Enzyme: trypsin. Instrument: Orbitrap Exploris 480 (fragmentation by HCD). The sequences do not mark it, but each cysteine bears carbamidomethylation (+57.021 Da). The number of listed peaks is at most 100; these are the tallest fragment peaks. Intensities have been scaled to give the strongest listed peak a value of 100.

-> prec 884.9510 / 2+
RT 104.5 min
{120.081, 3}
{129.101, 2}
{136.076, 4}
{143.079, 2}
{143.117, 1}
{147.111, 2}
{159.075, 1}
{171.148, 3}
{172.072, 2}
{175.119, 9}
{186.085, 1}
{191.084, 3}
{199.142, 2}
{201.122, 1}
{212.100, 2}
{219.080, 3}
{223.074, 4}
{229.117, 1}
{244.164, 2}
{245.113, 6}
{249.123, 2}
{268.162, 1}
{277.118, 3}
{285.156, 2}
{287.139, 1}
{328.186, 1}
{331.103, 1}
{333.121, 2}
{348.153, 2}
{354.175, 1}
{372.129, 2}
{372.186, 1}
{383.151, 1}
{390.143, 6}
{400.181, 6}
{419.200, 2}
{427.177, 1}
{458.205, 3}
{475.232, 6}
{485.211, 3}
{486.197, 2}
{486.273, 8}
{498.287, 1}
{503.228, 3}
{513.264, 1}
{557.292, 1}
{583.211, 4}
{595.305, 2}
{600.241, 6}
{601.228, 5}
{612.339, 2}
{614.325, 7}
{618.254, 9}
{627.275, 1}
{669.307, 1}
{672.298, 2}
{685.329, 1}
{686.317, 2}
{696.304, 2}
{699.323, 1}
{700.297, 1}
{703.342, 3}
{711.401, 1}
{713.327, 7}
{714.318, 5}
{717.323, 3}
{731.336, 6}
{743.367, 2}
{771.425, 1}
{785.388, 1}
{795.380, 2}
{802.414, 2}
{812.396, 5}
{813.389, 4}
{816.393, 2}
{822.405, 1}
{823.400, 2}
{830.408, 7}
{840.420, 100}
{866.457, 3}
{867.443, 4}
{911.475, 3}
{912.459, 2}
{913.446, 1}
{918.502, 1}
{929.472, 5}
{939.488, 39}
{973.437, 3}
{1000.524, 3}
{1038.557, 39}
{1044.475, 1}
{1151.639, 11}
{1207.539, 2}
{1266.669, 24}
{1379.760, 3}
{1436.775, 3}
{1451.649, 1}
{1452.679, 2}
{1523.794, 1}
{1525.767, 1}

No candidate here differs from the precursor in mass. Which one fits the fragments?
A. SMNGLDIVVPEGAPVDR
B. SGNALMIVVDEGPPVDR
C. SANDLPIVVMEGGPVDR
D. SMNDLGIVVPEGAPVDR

A - SMNGLDIVVPEGAPVDR.

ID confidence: secure
Peak identities: 840.420 [y8], 939.488 [y9], 1038.557 [y10], 1266.669 [y12], 1151.639 [y11], 175.119 [y1], 618.254 [b6], 830.408 [b8], 614.325 [y6], 713.327 [b7-H2O], 400.181 [int(NGLD)], 600.241 [b6-H2O], 731.336 [b7], 475.232 [a5], 390.143 [b4], 714.318 [b7-NH3], 601.228 [b6-NH3], 812.396 [b8-H2O], 929.472 [b9], 1436.775 [y14], 219.080 [b2], 191.084 [a2], 503.228 [b5], 703.342 [a7], 171.148 [int(VV-CO)], 1379.760 [y13], 285.156 [int(NGL)], 172.072 [int(NG)], 333.121 [b3], 802.414 [a8], 743.367 [y7], 486.197 [b5-NH3], 823.400 [y8-NH3], 372.129 [b4-H2O], 199.142 [int(VV)], 822.405 [y8-H2O], 328.186 [int(DIV)], 229.117 [int(LD)], 372.186 [y3-NH3], 201.122 [int(LD-CO)]
Another precursor seems to contribute: FEAANPDVDIEMIYAPHDAYNEK, charge 3, m/z 884.74; its peaks: 147.111 [y1], 277.118 [b2], 348.153 [b3], 973.437 [y8], 1044.475 [y9], 1207.539 [y10]